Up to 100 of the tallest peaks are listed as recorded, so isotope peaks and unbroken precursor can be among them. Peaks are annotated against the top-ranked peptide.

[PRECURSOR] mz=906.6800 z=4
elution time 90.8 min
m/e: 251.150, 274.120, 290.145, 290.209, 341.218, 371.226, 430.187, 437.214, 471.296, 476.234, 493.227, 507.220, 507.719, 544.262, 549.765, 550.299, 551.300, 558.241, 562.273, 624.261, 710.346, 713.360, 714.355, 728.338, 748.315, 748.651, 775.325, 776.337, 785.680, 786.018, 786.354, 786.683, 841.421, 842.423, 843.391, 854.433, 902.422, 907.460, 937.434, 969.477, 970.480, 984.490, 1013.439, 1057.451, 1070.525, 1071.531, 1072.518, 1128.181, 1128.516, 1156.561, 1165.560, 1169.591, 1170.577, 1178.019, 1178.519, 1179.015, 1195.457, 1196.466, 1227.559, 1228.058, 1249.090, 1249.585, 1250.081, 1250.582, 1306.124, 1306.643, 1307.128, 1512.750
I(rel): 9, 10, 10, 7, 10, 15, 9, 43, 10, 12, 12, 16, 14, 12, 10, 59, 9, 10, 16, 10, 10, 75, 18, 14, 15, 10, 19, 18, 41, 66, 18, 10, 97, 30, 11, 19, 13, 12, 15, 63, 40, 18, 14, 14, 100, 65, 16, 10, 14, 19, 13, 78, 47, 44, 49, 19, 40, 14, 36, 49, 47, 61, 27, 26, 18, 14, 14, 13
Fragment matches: 290.145 [y2]; 437.214 [y3]; 550.299 [y4]; 713.360 [y5]; 841.421 [y6]; 969.477 [y7]; 1070.525 [y8]; 1169.591 [y9]; 984.490 [y15++]; 1249.090 [y20++]; 371.226 [b3]; 775.325 [b6]; 1013.439 [b8]; 507.220 [b8++]; 1178.019 [b19++]; 785.680 [b19+++]; 1227.559 [b20++]; 476.234 [y7-H2O++]; 251.150 [HL internal]; 507.719 [b8++ 13C]; 551.300 [y4 13C]; 786.018 [b19+++ 13C]; 786.354 [b19+++ 13C2]; 786.683 [b19+++ 13C3]; 842.423 [y6 13C]; 970.480 [y7 13C]; 1071.531 [y8 13C]; 1178.519 [b19++ 13C]; 1179.015 [b19++ 13C2]; 1228.058 [b20++ 13C]; 1249.585 [y20++ 13C]; 1250.081 [y20++ 13C2]; 1250.582 [y20++ 13C3]
Candidate: LKEC[Carbamidomethyl]EDTHLGEEVDRNWNEVVTQQYLFDR picked at isotope +1 (90%)
Modified residues: carbamidomethylation on C4
Theoretical neutral mass: 3621.6794 Da
From protein: Nardilysin (NRDC, O43847)
Location: 1024-1052
Organism: Homo sapiens
Neutral mass: 3622.691 Da (M+1 peak)

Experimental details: The sample analysed here came from Homo sapiens. The sample: material: cultured cells; fraction: HILIC fraction 14. Proteolytic enzyme: trypsin. Ions fragmented via HCD.